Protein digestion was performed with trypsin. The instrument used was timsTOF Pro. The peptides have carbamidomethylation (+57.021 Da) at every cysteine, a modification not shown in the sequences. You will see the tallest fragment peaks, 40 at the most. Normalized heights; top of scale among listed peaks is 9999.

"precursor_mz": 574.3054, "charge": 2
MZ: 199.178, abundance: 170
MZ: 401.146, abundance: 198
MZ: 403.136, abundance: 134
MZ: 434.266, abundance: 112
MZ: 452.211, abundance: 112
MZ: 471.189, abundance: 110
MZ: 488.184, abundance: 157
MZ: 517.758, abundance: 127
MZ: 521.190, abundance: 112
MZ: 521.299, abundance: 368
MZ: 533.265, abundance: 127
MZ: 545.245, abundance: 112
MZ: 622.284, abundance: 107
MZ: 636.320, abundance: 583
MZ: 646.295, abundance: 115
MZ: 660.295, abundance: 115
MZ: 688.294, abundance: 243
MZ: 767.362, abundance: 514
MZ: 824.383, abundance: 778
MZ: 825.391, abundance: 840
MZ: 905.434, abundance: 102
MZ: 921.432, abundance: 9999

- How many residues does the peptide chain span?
  Length: 11 residues.

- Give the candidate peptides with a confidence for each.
  IIPGMDSSLSK - 99%

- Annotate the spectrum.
  199.18 → a2
401.15 → internal PGMD
434.27 → y4
452.21 → y9-H2O 2+
488.18 → internal PGMDS
517.76 → y10 2+
521.30 → y5
636.32 → y6
767.36 → y7
824.38 → y8
921.43 → y9

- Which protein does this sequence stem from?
  Dihydrolipoyl dehydrogenase (Fjoh_2133, A5FI10), residues 209 to 219.

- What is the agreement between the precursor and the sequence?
  Calculation gives m/z 574.3050, hence an error of +0.7 ppm.

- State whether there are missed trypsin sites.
  It has none.

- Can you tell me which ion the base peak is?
  The peak at m/z 921.432 belongs to y9, i.e. the last 9 residues (PGMDSSLSK), charge 1+.